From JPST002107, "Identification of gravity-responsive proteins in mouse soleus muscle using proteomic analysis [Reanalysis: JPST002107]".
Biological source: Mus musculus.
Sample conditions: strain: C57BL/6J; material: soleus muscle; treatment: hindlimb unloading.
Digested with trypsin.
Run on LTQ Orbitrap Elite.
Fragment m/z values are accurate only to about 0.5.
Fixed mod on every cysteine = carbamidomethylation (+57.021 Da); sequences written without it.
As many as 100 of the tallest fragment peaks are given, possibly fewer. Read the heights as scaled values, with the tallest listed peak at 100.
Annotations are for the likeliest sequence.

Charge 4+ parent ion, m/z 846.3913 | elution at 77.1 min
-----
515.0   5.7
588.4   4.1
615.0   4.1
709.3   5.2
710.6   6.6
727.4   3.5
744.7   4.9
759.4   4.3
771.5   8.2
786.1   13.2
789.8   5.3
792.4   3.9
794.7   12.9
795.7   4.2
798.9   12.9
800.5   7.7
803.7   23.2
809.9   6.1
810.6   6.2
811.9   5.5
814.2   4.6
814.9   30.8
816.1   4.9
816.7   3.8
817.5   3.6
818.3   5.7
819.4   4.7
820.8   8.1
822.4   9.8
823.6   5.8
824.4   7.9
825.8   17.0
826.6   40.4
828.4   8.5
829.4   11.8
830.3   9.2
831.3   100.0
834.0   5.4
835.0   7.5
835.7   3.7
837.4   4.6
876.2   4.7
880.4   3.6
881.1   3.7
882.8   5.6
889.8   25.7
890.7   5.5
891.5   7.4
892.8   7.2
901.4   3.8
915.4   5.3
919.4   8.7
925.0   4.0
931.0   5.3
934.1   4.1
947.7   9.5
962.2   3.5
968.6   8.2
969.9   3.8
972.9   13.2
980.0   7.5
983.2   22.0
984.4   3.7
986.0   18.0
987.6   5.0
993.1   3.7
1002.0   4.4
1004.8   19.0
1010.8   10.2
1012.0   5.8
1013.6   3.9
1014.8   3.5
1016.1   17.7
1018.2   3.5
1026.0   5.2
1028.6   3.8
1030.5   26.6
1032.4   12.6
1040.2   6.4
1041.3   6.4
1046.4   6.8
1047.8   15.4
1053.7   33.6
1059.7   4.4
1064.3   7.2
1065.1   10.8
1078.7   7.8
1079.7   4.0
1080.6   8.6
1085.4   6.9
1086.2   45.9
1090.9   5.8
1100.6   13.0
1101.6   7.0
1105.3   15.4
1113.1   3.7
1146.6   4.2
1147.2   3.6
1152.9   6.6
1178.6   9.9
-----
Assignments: y6 = 709.3, y7 = 822.4, y9 = 1100.6, y14²⁺ = 889.8, y20³⁺ = 831.3, b8 = 891.5, b9 = 1028.6, b14²⁺ = 803.7, y8-NH3 = 968.6, y7 iso1 = 823.6, y9 iso1 = 1101.6
Leading candidate: KPFGNSLFHM[Oxidation]EDGEPYCEKDYINLFSTK
P(correct): 99%
Modified residues: oxidation on M10; Calculated mass: 3381.5322 Da; Error: +1.1 ppm; Explained intensity: 21%; Bond coverage: 6 of 27; Protein: LIM domain-binding protein 3 (Ldb3, Q9JKS4)